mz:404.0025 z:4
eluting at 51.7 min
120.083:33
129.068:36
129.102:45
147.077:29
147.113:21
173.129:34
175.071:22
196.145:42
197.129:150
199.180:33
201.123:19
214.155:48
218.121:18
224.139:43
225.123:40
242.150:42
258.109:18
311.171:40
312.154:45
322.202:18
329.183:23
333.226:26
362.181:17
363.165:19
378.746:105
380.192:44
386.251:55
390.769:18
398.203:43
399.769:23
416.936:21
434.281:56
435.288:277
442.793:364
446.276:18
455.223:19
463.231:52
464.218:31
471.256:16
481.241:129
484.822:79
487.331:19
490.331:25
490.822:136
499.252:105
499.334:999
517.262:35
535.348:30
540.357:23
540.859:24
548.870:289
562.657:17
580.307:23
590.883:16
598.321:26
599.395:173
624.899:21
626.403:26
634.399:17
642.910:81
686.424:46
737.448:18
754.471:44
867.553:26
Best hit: QLSSTVLLQRLRAK
Confidence: confident, 99%
Not ruled out: nothing close
Modified residues: none
Calculated mass: 1611.9784 Da
Matched intensity: 68%
From protein: E3 SUMO-protein ligase PIAS1 (PIAS1, O75925)
Organism: Homo sapiens
Matched peaks:
- 499.334: y8^2
- 442.793: y7^2
- 548.870: y9^2
- 599.395: y10^2
- 490.822: y8-NH3^2
- 499.252: b5-H2O
- 642.910: y11^2
- 434.281: y7-NH3^2
- 386.251: y6^2
- 214.155: a2
- 686.424: y12^2
- 312.154: b3-NH3
- 129.102: y1-H2O
- 754.471: y6-NH3
- 224.139: b2-H2O
- 398.203: b4-H2O
- 242.150: b2
- 311.171: b3-H2O
- 225.123: b2-NH3
- 517.262: b5
- 147.077: int. SS-CO
- 867.553: y7-NH3
- 333.226: y8^3
- 598.321: b6-H2O
- 540.859: y9-NH3^2 M+1
- 540.357: y9-NH3^2
- 329.183: b3
- 175.071: int. SS
- 147.113: y1
- 487.331: y4
- 201.123: y2-NH3
- 634.399: y11-NH3^2
- 590.883: y10-NH3^2

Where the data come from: The sample is from Homo sapiens. Experimental condition: strain: U2OS; treatment: untreated; time: 0 h; extract: His10-SUMO-2 conjugate purification (denaturing). The proteins were cleaved with trypsin. Fragmentation used: HCD.